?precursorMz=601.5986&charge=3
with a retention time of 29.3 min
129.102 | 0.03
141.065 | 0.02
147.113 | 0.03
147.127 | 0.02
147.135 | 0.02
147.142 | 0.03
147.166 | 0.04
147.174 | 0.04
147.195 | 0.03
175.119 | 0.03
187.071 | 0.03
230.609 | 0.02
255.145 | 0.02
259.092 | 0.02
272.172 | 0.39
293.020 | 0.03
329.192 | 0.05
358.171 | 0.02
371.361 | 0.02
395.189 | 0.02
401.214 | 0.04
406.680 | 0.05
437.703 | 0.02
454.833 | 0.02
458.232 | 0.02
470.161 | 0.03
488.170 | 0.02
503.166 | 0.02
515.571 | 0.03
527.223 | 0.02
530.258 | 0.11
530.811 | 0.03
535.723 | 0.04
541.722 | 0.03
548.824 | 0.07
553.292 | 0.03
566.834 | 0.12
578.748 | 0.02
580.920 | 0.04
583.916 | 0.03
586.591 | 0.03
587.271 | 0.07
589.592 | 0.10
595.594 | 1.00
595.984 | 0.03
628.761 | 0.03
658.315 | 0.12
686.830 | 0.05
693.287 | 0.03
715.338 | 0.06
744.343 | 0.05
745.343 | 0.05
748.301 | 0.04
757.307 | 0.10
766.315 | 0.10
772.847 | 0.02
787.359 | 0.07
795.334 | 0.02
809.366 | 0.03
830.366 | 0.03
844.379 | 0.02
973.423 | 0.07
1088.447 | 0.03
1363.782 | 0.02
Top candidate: [Carbamidomethyl]-EEDRKDGEEQEEPR
Estimated probability: 30%
Competing matches: EED[Carbamidomethyl]RKDGEEQEEPR, probability 20%; E[Carbamidomethyl]EDRKDGEEQEEPR, probability 15%; EE[Carbamidomethyl]DRKDGEEQEEPR, probability 5%
Measured neutral mass: 1801.774 Da
Explained peaks under the best match: 175.119: y(1); 272.172: y(2); 401.214: y(3); 530.258: y(4); 658.315: y(5); 787.359: y(6); 973.423: y(8); 1088.447: y(9); 686.830: y(11)^2; 744.343: y(12)^2; 187.071: b(1); 715.338: b(5); 358.171: b(5)^2; 830.366: b(6); 766.315: b(12)^2; 255.145: y(2)-NH3; 535.723: y(9)-H2O^2; 406.680: b(6)-H2O^2; 628.761: b(10)-NH3^2; 757.307: b(12)-H2O^2; 595.594: precursor-H2O^3; 259.092: internal EE

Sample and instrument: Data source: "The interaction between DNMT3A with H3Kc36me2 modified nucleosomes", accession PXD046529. The sample was taken from Homo sapiens. Peptides were generated by digestion with trypsin. Instrument of acquisition: Orbitrap Fusion Lumos.